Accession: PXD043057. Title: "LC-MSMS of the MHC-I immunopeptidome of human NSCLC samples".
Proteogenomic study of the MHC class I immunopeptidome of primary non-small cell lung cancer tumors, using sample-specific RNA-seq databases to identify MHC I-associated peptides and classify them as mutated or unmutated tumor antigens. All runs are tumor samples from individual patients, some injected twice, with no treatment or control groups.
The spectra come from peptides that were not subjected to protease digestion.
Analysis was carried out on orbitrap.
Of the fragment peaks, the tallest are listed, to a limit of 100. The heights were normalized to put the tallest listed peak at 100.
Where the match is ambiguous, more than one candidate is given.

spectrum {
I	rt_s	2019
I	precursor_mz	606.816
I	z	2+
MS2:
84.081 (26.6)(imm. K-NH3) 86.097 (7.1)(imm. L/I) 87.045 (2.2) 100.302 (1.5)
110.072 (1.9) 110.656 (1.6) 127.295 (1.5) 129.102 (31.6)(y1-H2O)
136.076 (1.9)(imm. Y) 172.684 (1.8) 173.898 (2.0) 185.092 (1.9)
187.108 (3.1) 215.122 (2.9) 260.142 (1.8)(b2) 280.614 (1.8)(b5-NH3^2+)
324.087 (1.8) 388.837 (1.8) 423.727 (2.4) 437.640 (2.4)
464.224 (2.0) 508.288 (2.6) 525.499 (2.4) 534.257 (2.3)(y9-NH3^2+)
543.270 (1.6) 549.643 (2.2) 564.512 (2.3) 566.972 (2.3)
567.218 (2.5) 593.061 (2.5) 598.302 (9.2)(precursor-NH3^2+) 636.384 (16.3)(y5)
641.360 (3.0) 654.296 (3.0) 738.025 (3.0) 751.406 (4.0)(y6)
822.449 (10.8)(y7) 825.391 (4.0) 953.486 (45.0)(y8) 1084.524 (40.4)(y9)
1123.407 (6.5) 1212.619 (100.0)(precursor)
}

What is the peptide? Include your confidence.
#1 KMMADYGIRK (99%)

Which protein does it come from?
Ubiquitin D (UBD, O15205), residues 143 to 152.

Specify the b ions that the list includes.
b2.

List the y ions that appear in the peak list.
y5, y6, y7, y8 and y9.